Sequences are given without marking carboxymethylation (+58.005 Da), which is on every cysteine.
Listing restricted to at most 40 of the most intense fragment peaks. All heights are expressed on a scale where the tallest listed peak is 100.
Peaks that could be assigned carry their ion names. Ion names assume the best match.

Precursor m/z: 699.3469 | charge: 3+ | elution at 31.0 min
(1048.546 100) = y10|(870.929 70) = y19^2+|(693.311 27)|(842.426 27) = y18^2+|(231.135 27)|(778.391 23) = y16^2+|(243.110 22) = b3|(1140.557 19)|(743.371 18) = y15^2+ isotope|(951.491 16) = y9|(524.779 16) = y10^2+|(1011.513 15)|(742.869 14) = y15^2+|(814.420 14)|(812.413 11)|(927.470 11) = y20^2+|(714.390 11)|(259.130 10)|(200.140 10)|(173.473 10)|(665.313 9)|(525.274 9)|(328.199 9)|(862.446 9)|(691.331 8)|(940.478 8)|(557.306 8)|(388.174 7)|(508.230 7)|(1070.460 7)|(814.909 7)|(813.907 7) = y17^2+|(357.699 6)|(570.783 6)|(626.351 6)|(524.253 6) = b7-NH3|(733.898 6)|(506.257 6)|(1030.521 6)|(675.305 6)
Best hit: GANLGGAAGQGGHPPGYTSLASR (fairly confident, 90%)
Cleavages seen: 8 of 22
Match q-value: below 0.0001
Measured neutral mass: 2095.019 Da

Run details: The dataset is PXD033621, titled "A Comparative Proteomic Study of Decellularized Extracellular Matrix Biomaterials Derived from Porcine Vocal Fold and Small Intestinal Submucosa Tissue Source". The sample material stems from Sus scrofa. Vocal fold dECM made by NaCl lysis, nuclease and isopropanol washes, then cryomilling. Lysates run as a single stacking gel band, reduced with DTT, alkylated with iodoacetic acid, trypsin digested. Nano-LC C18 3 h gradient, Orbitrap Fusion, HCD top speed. For digestion, trypsin was used. Spectra were acquired on Orbitrap Fusion.